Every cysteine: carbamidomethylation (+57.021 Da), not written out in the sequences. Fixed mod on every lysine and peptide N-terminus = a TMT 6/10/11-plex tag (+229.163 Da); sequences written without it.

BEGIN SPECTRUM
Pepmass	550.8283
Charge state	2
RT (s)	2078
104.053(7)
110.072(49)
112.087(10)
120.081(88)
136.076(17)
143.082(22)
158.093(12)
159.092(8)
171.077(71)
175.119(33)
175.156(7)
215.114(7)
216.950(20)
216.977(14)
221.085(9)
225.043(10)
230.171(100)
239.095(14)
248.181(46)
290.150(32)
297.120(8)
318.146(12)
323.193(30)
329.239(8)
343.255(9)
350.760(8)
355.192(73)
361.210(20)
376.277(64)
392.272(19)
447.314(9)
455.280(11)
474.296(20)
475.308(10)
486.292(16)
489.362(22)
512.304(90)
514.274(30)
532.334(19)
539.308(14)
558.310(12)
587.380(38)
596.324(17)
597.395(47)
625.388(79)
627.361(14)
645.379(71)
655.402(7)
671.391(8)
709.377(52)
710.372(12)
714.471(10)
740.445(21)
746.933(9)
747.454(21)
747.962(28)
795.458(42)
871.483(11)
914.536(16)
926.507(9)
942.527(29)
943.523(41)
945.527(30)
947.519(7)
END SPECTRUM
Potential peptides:
* MLLPGGAGR, highly likely
Mods: only the fixed ones; Calculated monoisotopic mass: 1099.6375 Da; Error: +4.1 ppm; Explained intensity: 18%; Backbone bonds with an ion: 4 of 8; Source protein: Olfactomedin-like protein 1 (Olfml1, Q66H86); Stretches of unproven order: P4-G8
Peak assignments: 230.17 [tag ion] | 587.38 [b3] | 175.12 [y1] | 514.27 [y6] | 740.45 [y8] | 361.21 [b1] | 474.30 [b2] | 627.36 [y7] | 158.09 [y1-NH3] | 112.09 [Imm-R-NH3] | 104.05 [Imm-M] | 215.11 [y2-NH3]

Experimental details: Source organism: Rattus norvegicus. Experimental condition: material: adenohypophysis; multiplexed conditions: negative control and GnRH (gonadorelin) treated. Digestion protease: trypsin. Peptides were fragmented with HCD and the spectra were recorded on Q Exactive HF.